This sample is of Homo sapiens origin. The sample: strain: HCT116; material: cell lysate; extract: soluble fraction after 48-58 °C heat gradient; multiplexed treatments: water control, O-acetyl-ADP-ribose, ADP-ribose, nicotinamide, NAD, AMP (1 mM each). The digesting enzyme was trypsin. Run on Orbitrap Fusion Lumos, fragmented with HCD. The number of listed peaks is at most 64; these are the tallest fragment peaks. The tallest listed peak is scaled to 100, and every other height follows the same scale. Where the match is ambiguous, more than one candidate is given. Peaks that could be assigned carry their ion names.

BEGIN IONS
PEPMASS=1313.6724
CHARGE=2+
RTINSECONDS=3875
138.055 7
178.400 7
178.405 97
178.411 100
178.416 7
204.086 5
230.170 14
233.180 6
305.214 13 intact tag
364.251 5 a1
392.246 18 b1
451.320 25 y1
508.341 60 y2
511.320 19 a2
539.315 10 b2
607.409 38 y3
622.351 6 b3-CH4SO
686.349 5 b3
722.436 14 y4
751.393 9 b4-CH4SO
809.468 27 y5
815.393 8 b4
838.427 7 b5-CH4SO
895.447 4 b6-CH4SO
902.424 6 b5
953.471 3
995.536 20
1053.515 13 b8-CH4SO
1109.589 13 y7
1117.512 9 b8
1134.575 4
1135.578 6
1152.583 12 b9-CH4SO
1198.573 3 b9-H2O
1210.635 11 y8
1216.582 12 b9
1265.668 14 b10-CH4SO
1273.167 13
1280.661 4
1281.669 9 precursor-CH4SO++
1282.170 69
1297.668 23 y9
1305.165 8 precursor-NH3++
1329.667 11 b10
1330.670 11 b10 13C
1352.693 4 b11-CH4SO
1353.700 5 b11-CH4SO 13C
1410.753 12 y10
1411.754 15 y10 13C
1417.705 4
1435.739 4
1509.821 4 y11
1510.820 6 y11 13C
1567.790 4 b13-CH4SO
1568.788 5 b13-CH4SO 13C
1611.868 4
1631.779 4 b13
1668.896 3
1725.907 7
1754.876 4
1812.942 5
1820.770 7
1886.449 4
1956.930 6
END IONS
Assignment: [TMTpro]-SFM[Oxidation]ESGGTVLSTNWSDVGK[TMTpro]
P(correct): 99%
Modified residues: a TMTpro tag on the N-terminus, oxidation on M3 and a TMTpro tag on K19
Chemical formula: C102[13C]14H182N24[15N]4O38S
Matched intensity: 54%
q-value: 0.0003
Protein: Protein SGT1 homolog (SUGT1, Q9Y2Z0)
Protein positions: 331-349
Species: Homo sapiens
Stretches of unproven order: G6-T8